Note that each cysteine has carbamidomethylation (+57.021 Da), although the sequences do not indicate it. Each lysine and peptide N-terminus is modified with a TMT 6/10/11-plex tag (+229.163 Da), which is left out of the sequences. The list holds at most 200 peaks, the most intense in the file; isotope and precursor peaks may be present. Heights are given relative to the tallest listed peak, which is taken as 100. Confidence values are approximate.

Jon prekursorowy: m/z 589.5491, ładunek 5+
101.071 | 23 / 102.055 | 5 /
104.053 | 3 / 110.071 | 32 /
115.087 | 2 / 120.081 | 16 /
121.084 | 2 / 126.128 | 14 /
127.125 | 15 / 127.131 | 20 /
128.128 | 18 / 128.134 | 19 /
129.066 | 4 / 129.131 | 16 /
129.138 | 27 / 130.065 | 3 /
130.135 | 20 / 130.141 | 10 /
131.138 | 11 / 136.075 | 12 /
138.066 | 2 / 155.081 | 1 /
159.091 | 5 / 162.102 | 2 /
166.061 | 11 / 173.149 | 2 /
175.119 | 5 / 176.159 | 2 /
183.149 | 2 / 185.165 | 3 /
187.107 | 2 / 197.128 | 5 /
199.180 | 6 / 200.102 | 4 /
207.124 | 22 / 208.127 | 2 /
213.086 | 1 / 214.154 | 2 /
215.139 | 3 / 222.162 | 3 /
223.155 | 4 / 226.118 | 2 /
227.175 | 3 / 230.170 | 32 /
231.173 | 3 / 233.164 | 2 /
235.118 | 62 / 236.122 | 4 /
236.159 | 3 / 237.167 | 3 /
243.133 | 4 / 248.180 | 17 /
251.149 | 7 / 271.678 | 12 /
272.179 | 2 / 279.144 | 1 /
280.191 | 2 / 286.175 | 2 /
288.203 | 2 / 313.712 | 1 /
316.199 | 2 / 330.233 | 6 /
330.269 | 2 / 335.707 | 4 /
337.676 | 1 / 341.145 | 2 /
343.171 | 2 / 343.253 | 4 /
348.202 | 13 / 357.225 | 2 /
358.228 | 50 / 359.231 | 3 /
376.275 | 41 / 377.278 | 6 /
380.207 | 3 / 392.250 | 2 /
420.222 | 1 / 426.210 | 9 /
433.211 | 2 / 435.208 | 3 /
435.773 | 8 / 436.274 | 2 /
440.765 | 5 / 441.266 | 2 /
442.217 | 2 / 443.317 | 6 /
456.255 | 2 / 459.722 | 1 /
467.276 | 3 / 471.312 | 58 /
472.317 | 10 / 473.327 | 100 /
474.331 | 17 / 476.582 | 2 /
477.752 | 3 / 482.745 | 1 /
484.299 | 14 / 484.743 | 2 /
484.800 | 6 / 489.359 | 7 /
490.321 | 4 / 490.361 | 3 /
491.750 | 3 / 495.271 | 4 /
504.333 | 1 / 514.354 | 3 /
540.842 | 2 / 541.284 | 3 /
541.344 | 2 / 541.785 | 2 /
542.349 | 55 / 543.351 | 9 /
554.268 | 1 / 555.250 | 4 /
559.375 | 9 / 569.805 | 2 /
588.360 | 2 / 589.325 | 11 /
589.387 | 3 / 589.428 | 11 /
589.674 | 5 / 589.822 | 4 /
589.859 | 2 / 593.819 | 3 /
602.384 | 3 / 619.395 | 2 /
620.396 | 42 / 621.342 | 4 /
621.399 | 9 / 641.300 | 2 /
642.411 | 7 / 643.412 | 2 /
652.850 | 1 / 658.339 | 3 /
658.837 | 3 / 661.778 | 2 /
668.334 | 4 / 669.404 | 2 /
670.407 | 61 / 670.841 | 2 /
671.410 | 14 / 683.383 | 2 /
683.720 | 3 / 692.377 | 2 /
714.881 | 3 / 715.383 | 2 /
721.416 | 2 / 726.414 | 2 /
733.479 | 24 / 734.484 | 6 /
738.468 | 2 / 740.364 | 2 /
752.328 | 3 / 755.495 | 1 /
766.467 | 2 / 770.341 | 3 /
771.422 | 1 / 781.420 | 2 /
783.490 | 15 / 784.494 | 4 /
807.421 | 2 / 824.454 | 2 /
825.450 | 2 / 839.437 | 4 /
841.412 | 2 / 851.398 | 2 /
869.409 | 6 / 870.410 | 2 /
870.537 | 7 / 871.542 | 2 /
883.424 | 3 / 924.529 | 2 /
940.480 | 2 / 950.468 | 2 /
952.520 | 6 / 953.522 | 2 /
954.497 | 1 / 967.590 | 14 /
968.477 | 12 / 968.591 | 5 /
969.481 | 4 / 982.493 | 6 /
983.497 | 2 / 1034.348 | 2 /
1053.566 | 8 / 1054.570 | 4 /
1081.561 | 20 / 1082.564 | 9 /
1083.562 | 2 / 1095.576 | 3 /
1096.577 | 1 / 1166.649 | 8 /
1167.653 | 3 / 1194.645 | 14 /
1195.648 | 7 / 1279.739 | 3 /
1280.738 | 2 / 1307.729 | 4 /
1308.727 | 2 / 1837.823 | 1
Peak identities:
* 376.28 = y1
* 473.33 = y2
* 237.17 = y2^2
* 620.40 = y3
* 733.48 = y4
* 870.54 = y5
* 435.77 = y5^2
* 967.59 = y6
* 484.30 = y6^2
* 540.84 = y7^2
* 683.38 = y16^3
* 358.23 = b1
* 471.31 = b2
* 542.35 = b3
* 670.41 = b4
* 783.49 = b5
* 602.38 = y3-18
* 766.47 = b5-17
* 330.23 = a1
* 443.32 = a2
* 514.35 = a3
* 642.41 = a4
* 755.50 = a5
* 187.11 = internal-SV
* 199.18 = internal-LL-28
* 200.10 = internal-AQ
* 207.12 = internal-PH-28
* 213.09 = internal-PD
* 215.14 = internal-LE-28
* 223.16 = internal-HL-28
* 227.18 = internal-LL
* 235.12 = internal-PH
* 243.13 = internal-LE
* 251.15 = internal-HL
* 286.18 = internal-SVV
* 341.15 = internal-PDQ
* 343.17 = internal-EGR
* 348.20 = internal-IPH
* 426.21 = internal-GRPD
* 456.26 = internal-LEGR
* 495.27 = internal-PHLF
* 101.07 = imm(Q)
* 102.06 = imm(E)
* 110.07 = imm(H)
* 120.08 = imm(F)
* 230.17 = tag ion
* 126.13 = reporter ion
* 127.13 = reporter ion
* 127.13 = reporter ion
* 128.13 = reporter ion
* 128.13 = reporter ion
* 129.13 = reporter ion
* 129.14 = reporter ion
* 130.14 = reporter ion
* 130.14 = reporter ion
* 131.14 = reporter ion
* 121.08 = imm(F) M+1
* 208.13 = internal-PH-28 M+1
* 231.17 = tag ion M+1
* 236.12 = internal-PH M+1
* 359.23 = b1 M+1
* 377.28 = y1 M+1
* 436.27 = y5^2 M+1
* 472.32 = b2 M+1
* 474.33 = y2 M+1
* 484.80 = y6^2 M+1
* 543.35 = b3 M+1
* 621.40 = y3 M+1
* 643.41 = a4 M+1
* 671.41 = b4 M+1
* 683.72 = y16^3 M+1
* 734.48 = y4 M+1
* 784.49 = b5 M+1
* 871.54 = y5 M+1
* 968.59 = y6 M+1
Best hit: QLAQLLEGRPDQSVVIPHLFPK 99%
Precursor mass error: -0.7 ppm | Explained intensity: 70% | Cleavages seen: 13 of 21 | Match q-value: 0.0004 | Measured neutral mass: 2942.709 Da | Residues whose order the peaks leave open: E7-V15

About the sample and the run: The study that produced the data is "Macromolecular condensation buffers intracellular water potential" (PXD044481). The biological material was derived from Mus musculus. Lysis in urea, Lys-C/trypsin digestion, TMT10plex labelling, pooled, basic pH reverse-phase fractionation into 18 fractions, nanoLC-MS/MS on Q Exactive Plus, data-dependent acquisition. Sample details: material: primary lung fibroblasts; tmt channels: control, hypoosmotic, hyperosmotic, low temperature, high temperature (duplicates) mixed in one run. The protein sample was treated with trypsin for digestion. Fragmentation type: HCD.